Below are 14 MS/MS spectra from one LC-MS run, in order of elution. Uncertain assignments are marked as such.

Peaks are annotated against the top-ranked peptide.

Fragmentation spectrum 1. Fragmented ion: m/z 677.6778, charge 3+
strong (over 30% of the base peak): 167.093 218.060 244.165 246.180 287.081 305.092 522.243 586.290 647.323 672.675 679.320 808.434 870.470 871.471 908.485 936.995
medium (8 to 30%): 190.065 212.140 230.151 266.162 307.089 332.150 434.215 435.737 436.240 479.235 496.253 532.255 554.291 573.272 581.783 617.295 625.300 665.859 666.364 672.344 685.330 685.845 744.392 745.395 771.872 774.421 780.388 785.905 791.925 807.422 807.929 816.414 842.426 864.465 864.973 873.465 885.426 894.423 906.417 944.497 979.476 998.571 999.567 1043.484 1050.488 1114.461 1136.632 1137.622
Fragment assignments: 246.180 [y2]; 870.470 [y9]; 435.737 [y9²⁺]; 998.571 [y10]; 807.422 [y15²⁺]; 218.060 [b2]; 305.092 [b3]; 287.081 [b3-H2O]; 190.065 [a2]; 479.235 [int(GNIH(+57.02))]; 496.253 [int(PGGGQV)]; 436.240 [y9²⁺ M+1]; 807.929 [y15²⁺ M+1]
Candidate peptides:
1) C(+57.02)GSLGNIH(+57.02)HKPGGGQVEVK, 20%
2) C(+57.02)GSLGNIHH(+57.02)KPGGGQVEVK, 20%
3) anything else, 60%
Neutral mass: 2030.012 Da

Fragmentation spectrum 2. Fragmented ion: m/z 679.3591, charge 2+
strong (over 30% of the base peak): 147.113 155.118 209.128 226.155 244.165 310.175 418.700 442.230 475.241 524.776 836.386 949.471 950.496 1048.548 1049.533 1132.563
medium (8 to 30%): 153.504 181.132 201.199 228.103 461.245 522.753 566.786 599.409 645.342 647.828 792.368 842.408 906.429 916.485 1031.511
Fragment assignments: 147.113 [y1]; 310.175 [y2]; 916.485 [y8]; 1031.511 [y9]; 1132.563 [y10]; 566.786 [y10²⁺]; 226.155 [b2]; 442.230 [b4]; 836.386 [b8]; 418.700 [b8²⁺]; 949.471 [b9]; 475.241 [b9²⁺]; 1048.548 [b10]; 524.776 [b10²⁺]; 209.128 [b2-NH3]
Candidate peptides:
1) (+26.02)-AKTDHGAEIVYK, 65%
2) anything else, 35%
Neutral mass: 1356.704 Da

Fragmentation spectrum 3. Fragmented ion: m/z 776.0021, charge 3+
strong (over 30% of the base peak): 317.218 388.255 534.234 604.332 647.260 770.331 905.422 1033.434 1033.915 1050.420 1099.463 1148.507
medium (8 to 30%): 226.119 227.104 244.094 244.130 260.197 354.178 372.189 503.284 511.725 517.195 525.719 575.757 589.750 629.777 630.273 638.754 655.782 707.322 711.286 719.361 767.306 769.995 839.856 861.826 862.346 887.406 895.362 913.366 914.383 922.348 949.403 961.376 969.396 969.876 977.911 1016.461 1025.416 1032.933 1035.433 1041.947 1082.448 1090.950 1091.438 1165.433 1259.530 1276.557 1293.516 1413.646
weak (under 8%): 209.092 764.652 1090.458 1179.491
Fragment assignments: 260.197 [y2]; 317.218 [y3]; 388.255 [y4]; 503.284 [y5]; 604.332 [y6]; 719.361 [y7]; 905.422 [y9]; 1148.507 [y11]; 1276.557 [y12]; 1413.646 [y13]; 707.322 [y13²⁺]; 949.403 [y17²⁺]; 977.911 [y18²⁺]; 1041.947 [y19²⁺]; 1099.463 [y20²⁺]; 244.130 [b2]; 372.189 [b3]; 913.366 [b8]; 1050.420 [b9]; 525.719 [b9²⁺]; 589.750 [b10²⁺]; 1293.516 [b11]; 647.260 [b11²⁺]; 711.286 [b12²⁺]; 861.826 [b15²⁺]; 969.876 [b17²⁺]; 1033.915 [b19²⁺]; 1090.458 [b20²⁺]; 887.406 [y9-H2O]; 1016.461 [y10-NH3]; 1259.530 [y12-NH3]; 629.777 [y12-H2O²⁺]; 630.273 [y12-NH3²⁺]; 969.396 [y18-NH3²⁺]; 1032.933 [y19-H2O²⁺]; 1033.434 [y19-NH3²⁺]; 1090.950 [y20-NH3²⁺]; 226.119 [b2-H2O]; 227.104 [b2-NH3]; 354.178 [b3-H2O]; 895.362 [b8-H2O]; 638.754 [b11-NH3²⁺]; 767.306 [b13-NH3²⁺]; 961.376 [b17-NH3²⁺]; 769.995 [prec-H2O³⁺]; 770.331 [prec-NH3³⁺]; 244.094 [int(DQ)]
Candidate peptides:
1) KDQGGYTM(+31.99)HQDQEGDTDAGLK, 70%
2) anything else, 30%
Neutral mass: 2324.984 Da

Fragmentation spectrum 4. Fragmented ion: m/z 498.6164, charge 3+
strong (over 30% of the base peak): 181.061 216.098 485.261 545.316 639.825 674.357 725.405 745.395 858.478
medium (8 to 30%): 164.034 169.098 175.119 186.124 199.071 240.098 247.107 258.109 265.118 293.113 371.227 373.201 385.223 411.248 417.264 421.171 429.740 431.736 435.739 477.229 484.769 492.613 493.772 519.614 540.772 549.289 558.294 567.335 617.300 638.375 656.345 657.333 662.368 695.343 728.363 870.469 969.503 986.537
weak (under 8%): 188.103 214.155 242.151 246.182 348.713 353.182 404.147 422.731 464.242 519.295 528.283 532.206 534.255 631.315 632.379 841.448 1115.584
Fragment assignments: 175.119 [y1]; 411.248 [y3]; 567.335 [y5]; 638.375 [y6]; 725.405 [y7]; 431.736 [y8²⁺]; 662.368 [y11²⁺]; 519.295 [b4]; 632.379 [b5]; 385.223 [b6²⁺]; 422.731 [y8-H2O²⁺]; 492.613 [prec-H2O³⁺]
Candidate peptides:
1) GLK(+57.02)YIHSAGVVHR, 40%
2) anything else, 60%
Neutral mass: 1492.827 Da

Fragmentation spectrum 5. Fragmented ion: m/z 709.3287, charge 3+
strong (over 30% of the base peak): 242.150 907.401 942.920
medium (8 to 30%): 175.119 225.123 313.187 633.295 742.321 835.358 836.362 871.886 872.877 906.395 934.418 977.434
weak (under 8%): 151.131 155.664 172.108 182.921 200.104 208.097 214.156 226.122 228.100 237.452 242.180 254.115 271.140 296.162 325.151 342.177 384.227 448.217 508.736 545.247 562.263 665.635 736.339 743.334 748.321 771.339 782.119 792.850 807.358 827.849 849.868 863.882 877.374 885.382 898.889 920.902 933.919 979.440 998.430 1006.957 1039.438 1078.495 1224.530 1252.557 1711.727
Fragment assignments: no ion series assigned
Candidate peptides: no reliable match
Neutral mass: 2124.964 Da

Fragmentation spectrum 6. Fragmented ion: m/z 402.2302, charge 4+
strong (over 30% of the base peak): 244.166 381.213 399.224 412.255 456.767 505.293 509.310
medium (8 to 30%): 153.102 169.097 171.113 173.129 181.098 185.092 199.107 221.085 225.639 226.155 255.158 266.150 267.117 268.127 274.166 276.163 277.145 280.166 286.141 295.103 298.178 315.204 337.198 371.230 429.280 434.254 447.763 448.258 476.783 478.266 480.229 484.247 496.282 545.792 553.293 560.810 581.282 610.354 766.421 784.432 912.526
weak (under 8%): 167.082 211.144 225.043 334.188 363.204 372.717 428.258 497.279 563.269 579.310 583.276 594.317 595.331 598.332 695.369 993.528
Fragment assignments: 429.280 [y3]; 912.526 [y7]; 456.767 [y7²⁺]; 505.293 [y8²⁺]; 337.198 [y8³⁺]; 199.107 [b2]; 286.141 [b3]; 399.224 [b4]; 496.282 [b5]; 315.204 [y2-NH3]; 412.255 [y3-NH3]; 447.763 [y7-H2O²⁺]; 448.258 [y7-NH3²⁺]; 181.098 [b2-H2O]; 268.127 [b3-H2O]; 381.213 [b4-H2O]; 478.266 [b5-H2O]; 579.310 [b6-H2O]; 171.113 [a2]; 371.230 [a4]; 167.082 [int(PS-H2O)]; 185.092 [int(PS)]; 211.144 [int(LP)]; 280.166 [int(PSL-H2O)]; 298.178 [int(PSL)]; 766.421 [int(PTREPK(+57.02))]
Candidate peptides:
1) TPSLPTPPTREPK(+57.02)K, 60%
2) TPSLPTPPTREPKK(+57.02), 5%
3) anything else, 35%
Neutral mass: 1604.892 Da

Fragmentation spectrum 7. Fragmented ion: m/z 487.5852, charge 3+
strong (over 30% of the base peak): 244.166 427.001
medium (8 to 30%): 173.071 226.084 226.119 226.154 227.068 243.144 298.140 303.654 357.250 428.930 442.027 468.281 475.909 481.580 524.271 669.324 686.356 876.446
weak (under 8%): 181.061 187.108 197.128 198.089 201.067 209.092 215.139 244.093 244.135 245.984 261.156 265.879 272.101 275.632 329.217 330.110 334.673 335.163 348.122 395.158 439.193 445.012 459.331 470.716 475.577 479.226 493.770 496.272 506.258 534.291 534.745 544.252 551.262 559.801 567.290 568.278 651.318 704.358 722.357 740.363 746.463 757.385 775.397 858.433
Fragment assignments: 244.166 [y2]; 357.250 [y3]; 704.358 [y5]; 775.397 [y6]; 876.446 [y7]; 559.801 [y9²⁺]; 244.093 [b2]; 757.385 [b7]; 226.154 [y2-H2O]; 468.281 [y4-H2O]; 858.433 [y7-H2O]; 493.770 [y8-H2O²⁺]; 226.084 [b2-H2O]; 227.068 [b2-NH3]; 439.193 [b4-H2O]; 567.290 [b5-H2O]; 568.278 [b5-NH3]; 669.324 [b6-NH3]; 334.673 [b6-H2O²⁺]; 335.163 [b6-NH3²⁺]; 740.363 [b7-NH3]; 479.226 [b8-H2O²⁺]; 481.580 [prec-H2O³⁺]; 243.144 [int(NK)]; 330.110 [int(W(+31.99)E-H2O)]; 348.122 [int(W(+31.99)E)]
Candidate peptides:
1) QDVNKTAW(+31.99)ELPK, 90%
Matched intensity: 52%; Bonds covered: 7 of 11; Neutral mass: 1459.734 Da; Residues the ladder does not order: Q1-D2, N4-K5, W8-E9, P11-K12

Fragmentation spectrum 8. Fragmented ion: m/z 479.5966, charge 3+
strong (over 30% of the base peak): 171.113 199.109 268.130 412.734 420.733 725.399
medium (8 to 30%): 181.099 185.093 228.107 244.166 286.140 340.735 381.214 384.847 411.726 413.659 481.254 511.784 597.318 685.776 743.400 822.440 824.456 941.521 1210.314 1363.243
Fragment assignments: 244.166 [y2]; 743.400 [y6]; 420.733 [y7²⁺]; 941.521 [y8]; 199.109 [b2]; 286.140 [b3]; 597.318 [b6]; 725.399 [y6-H2O]; 822.440 [y7-H2O]; 411.726 [y7-H2O²⁺]; 181.099 [b2-H2O]; 268.130 [b3-H2O]; 381.214 [b4-H2O]; 171.113 [a2]; 185.093 [int(PS)]
Candidate peptides:
1) TPSLPTPP(+15.99)TREPK, 40%
2) TPSLP(+15.99)TPPTREPK, 25%
3) anything else, 35%
Neutral mass: 1435.768 Da

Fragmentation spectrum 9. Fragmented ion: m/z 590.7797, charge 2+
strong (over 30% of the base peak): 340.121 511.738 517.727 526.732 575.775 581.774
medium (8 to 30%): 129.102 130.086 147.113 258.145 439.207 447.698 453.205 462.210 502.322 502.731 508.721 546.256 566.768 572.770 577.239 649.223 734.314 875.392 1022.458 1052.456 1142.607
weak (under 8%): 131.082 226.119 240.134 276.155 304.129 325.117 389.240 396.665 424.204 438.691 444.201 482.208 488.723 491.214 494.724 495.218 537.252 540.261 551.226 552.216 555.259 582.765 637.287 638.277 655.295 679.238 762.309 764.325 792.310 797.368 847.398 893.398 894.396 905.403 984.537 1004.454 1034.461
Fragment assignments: 147.113 [y1]; 276.155 [y2]; 389.240 [y3]; 502.322 [y4]; 655.295 [y5]; 797.368 [y7]; 511.738 [y9²⁺]; 555.259 [y10²⁺]; 679.238 [b7]; 792.310 [b8]; 905.403 [b9]; 129.102 [y1-H2O]; 130.086 [y1-NH3]; 258.145 [y2-H2O]; 637.287 [y5-H2O]; 638.277 [y5-NH3]; 1004.454 [y9-H2O]; 502.731 [y9-H2O²⁺]; 546.256 [y10-H2O²⁺]; 131.082 [a2]; 764.325 [a8]; 581.774 [prec-H2O²⁺]
Candidate peptides:
1) ASPQAADLLEK + a calcium ion in place of two protons (+37.947 Da) (site open), 90%
Neutral mass: 1179.545 Da

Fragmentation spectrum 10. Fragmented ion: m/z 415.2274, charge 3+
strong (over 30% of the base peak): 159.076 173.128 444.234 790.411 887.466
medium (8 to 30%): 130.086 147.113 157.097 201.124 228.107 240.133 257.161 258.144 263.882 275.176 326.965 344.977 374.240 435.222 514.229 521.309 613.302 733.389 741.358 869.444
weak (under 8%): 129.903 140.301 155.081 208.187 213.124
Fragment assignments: 147.113 [y1]; 374.240 [y3]; 521.309 [y4]; 733.389 [y6]; 790.411 [y7]; 887.466 [y8]; 444.234 [y8²⁺]; 201.124 [b2]; 258.144 [b3]; 130.086 [y1-NH3]; 257.161 [y2-H2O]; 240.133 [b3-H2O]; 173.128 [a2]; 155.081 [int(PG)]; 157.097 [int(GV)]; 159.076 [int(TG)]; 514.229 [int(PGT(-18.01)EF)]; 613.302 [int(PGT(-18.01)EFV)]
Candidate peptides:
1) VTGVPGT(-18.01)EFVQK, 50%
2) VTGVPGTE(-18.01)FVQK, 40%
Neutral mass: 1242.660 Da

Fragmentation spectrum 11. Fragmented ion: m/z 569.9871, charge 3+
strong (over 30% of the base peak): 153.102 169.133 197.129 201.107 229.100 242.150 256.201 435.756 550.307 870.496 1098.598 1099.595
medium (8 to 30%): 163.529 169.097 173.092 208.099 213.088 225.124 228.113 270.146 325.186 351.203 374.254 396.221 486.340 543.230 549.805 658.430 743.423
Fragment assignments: 658.430 [y5]; 870.496 [y7]; 435.756 [y7²⁺]; 1098.598 [y9]; 549.805 [y9²⁺]; 242.150 [b2]; 225.124 [b2-NH3]; 325.186 [b3-H2O]; 396.221 [b4-H2O]; 270.146 [int(TAP)]
Candidate peptides:
1) LQTAPVPMPDLK(+57.02)NVK, 25%
2) LQTAPVPMPDLKNVK(+57.02), 5%
3) anything else, 70%
Neutral mass: 1706.939 Da

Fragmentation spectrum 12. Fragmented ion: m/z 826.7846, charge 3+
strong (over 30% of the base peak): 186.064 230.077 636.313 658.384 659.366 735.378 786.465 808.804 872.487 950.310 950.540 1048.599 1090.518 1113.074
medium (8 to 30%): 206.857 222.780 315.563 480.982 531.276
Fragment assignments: 658.384 [y6]; 786.465 [y7]; 1048.599 [y9]; 872.487 [y17²⁺]; 230.077 [b2]; 636.313 [b5]; 735.378 [b6]; 1090.518 [b11]
Candidate peptides:
1) DNIK(+27.99)HVPGGGSVQIVYKPVDLSK, 40%
2) anything else, 60%
Neutral mass: 2477.332 Da

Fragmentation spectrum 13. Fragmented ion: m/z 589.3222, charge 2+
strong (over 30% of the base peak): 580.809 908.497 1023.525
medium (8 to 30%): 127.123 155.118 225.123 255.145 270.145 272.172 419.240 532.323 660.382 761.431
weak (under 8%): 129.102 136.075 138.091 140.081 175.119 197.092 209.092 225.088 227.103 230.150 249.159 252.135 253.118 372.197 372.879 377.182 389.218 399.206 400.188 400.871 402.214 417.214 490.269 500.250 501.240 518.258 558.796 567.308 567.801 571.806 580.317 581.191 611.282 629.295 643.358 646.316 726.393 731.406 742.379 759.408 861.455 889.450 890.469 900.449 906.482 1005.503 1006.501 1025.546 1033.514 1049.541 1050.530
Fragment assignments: 175.119 [y1]; 272.172 [y2]; 419.240 [y3]; 532.323 [y4]; 660.382 [y5]; 761.431 [y6]; 908.497 [y7]; 1023.525 [y8]; 155.118 [b1]; 270.145 [b2]; 417.214 [b3]; 518.258 [b4]; 646.316 [b5]; 759.408 [b6]; 255.145 [y2-NH3]; 402.214 [y3-NH3]; 643.358 [y5-NH3]; 1006.501 [y8-NH3]; 252.135 [b2-H2O]; 253.118 [b2-NH3]; 399.206 [b3-H2O]; 400.188 [b3-NH3]; 500.250 [b4-H2O]; 501.240 [b4-NH3]; 629.295 [b5-NH3]; 742.379 [b6-NH3]; 889.450 [b7-NH3]; 127.123 [a1]; 389.218 [a3]; 490.269 [a4]; 731.406 [a6]; 580.317 [prec-H2O²⁺]; 580.809 [prec-NH3²⁺]; 377.182 [int(FTQ)]
Candidate peptides:
1) (+26.02)-KDFTQLFPR, 90%
Matched intensity: 84%; Bonds covered: 8 of 8; Neutral mass: 1176.630 Da; Residues the ladder does not order: none

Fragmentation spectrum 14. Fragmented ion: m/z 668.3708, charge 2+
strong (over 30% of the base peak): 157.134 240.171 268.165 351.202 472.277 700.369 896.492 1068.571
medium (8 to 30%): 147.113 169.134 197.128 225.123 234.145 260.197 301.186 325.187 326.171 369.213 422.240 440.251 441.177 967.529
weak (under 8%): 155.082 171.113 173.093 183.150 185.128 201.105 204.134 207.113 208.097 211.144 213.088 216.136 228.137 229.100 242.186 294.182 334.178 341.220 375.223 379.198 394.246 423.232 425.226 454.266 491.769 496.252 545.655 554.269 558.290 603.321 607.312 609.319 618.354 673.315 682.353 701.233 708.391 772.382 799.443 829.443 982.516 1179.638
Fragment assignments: 147.113 [y1]; 260.197 [y2]; 375.223 [y3]; 472.277 [y4]; 603.321 [y5]; 700.369 [y6]; 799.443 [y7]; 896.492 [y8]; 967.529 [y9]; 1068.571 [y10]; 268.165 [b2]; 369.213 [b3]; 440.251 [b4]; 242.186 [y2-H2O]; 454.266 [y4-H2O]; 682.353 [y6-H2O]; 351.202 [b3-H2O]; 422.240 [b4-H2O]; 240.171 [a2]; 341.220 [a3]; 155.082 [int(TA-H2O)]; 169.134 [int(PV-CO)]; 173.093 [int(TA)]; 197.128 [int(PV)]; 201.105 [int(PM-CO)]; 213.088 [int(PD)]; 229.100 [int(PM)]; 294.182 [int(PVP)]; 326.171 [int(PDL)]
Candidate peptides:
1) (+26.02)-LQTAPVPMPDLK, 90%
Matched intensity: 70%; Bonds covered: 10 of 11; Neutral mass: 1334.727 Da; Residues the ladder does not order: L1-Q2

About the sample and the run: Material from Homo sapiens was analysed. Sample conditions: treatment: GSK3 beta + SAPK4 (MAPK13) + CK1 delta kinases. Proteolytic enzyme: trypsin. Which instrument and fragmentation? Orbitrap Exploris 480 and HCD.